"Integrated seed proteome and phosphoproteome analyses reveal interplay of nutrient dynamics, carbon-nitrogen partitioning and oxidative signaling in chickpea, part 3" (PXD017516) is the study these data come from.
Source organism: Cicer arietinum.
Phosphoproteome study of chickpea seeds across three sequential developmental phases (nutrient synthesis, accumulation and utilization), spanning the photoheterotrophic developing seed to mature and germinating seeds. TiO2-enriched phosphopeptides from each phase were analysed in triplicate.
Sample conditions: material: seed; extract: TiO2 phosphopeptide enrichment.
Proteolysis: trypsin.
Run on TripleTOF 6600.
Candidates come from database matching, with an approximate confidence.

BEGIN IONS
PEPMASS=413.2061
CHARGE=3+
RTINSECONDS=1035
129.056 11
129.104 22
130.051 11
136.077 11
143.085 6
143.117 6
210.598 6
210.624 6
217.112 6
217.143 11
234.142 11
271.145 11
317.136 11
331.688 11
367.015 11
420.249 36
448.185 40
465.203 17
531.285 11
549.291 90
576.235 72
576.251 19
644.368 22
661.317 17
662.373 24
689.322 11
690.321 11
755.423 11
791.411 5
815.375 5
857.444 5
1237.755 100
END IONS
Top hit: RC(cam)MQIESVSK
Confidence: 99%
Modifications: carbamidomethylation on C2; Chemical formula: C49H88N16O17S2; Theoretical neutral mass: 1236.5955 Da; Precursor mass error: +0.8 ppm; Share of listed intensity explained: 53%; Cleavages seen: 6 of 9; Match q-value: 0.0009; Protein match: Glutathione S-transferase (LOC101515160, A0A0X9LEN0); Position in protein: 188-197; Protein's organism: Cicer arietinum; Neutral mass: 1236.596 Da; Residues whose order the peaks leave open: R1-C2, S7-V8, S9-K10
Marked peaks: y4++ at 210.624, y2 at 234.142, b2 at 317.136, y6++ at 331.688, y4 at 420.249, b3 at 448.185, y5-H2O at 531.285, y5 at 549.291, b4 at 576.235, y6-H2O at 644.368, y6 at 662.373, b5 at 689.322